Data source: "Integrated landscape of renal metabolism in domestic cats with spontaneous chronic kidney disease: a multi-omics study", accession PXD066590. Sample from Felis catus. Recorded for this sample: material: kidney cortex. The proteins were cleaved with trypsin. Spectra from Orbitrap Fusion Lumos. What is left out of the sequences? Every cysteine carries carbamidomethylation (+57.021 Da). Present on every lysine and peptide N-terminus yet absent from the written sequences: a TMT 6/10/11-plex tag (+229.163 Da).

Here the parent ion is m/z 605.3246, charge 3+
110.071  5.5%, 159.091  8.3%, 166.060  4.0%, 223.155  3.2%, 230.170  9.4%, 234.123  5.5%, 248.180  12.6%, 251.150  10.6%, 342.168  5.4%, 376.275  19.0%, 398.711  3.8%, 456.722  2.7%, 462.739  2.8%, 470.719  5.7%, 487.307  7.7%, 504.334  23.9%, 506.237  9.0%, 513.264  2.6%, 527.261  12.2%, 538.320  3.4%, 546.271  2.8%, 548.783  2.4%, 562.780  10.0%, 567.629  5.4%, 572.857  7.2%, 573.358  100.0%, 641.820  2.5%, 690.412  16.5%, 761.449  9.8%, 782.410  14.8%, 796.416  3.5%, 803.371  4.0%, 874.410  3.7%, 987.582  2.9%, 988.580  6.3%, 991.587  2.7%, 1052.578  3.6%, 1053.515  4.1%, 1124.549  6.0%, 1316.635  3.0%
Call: LHGSGDQEAWQK
Posterior probability: 0.99
PTMs: only the fixed ones; Elemental formula: C74[13C]8H126N20[15N]2O24; Monoisotopic mass: 1812.9524 Da; Matched intensity: 39%; Bonds covered: 6 of 11; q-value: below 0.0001; Protein: Cytosol aminopeptidase (LAP3, A0ABI7ZES9); Neutral mass: 1812.952 Da
Peaks accounted for:
ion	m/z
y2	504.334
y1	376.275
y3	690.412
b8^2	527.261
b9^2	562.780
y4	761.449
cleaved tag	230.170
W immonium	159.091
y2-NH3	487.307
b9	1124.549
H immonium	110.071
b8	1053.515
b6^2	398.711
b6	796.416
y10-H2O	1316.635
b7^2	462.739